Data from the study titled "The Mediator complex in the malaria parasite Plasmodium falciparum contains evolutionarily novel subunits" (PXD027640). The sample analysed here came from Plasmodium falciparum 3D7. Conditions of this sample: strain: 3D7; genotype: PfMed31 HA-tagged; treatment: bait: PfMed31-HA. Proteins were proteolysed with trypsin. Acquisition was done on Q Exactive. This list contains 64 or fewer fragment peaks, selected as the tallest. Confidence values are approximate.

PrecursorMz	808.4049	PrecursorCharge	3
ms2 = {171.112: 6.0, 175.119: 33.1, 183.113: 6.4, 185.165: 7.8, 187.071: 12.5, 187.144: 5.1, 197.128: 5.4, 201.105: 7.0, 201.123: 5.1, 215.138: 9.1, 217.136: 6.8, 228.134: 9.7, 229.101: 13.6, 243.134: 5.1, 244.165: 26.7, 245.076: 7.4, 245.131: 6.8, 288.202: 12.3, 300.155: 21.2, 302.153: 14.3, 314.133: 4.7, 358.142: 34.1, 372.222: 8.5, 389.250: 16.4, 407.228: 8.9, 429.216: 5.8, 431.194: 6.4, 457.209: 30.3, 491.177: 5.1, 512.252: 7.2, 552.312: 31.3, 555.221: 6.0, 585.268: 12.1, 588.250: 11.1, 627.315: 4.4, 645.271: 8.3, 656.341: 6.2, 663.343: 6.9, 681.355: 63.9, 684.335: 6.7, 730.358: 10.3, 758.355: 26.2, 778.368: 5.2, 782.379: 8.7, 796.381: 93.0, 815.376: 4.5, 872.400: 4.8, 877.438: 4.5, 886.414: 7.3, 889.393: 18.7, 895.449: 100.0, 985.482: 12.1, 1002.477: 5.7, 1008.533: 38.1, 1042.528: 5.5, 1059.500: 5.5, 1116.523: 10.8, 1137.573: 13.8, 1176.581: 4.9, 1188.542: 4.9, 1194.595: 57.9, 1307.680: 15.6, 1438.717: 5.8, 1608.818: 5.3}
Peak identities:
* 175.119 = y1
* 288.202 = y2
* 389.250 = y3
* 552.312 = y4
* 681.355 = y5
* 796.381 = y6
* 895.449 = y7
* 1008.533 = y8
* 1137.573 = y9
* 1194.595 = y10
* 1307.680 = y11
* 1438.717 = y12
* 1608.818 = y14
* 1176.581 = y21²⁺
* 228.134 = b3
* 585.268 = b6
* 684.335 = b7
* 815.376 = b8
* 872.400 = b9
* 985.482 = b10
* 1116.523 = b11
* 372.222 = y3-NH3
* 663.343 = y5-H2O
* 778.368 = y6-H2O
* 877.438 = y7-H2O
* 656.341 = a7
* 171.112 = int GL
* 187.071 = int GE
* 187.144 = int TI-CO
* 197.128 = int VP
* 201.105 = int PM-CO
* 215.138 = int TI
* 217.136 = int LM-CO
* 229.101 = int PM
* 243.134 = int EI
* 245.076 = int DE
* 245.131 = int LM
* 300.155 = int LGE
* 302.153 = int MGL
* 358.142 = int PME
* 431.194 = int MLGE
* 457.209 = int VPME
* 588.250 = int PMEVM
* 645.271 = int PMEVMG
Candidate sequences:
#1 AGVPMEVMGLMLGEIVDEYTIR - confident
Molecular formula: C106H175N25O33S3; Calculated monoisotopic mass: 2422.1946 Da; Explained intensity: 81%; Backbone bonds with an ion: 18 of 21; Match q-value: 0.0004; From protein: 26S proteasome regulatory subunit RPN11, putative (PF3D7_1368100, Q8ID28); Position in protein: 49-70; Taxon: Plasmodium falciparum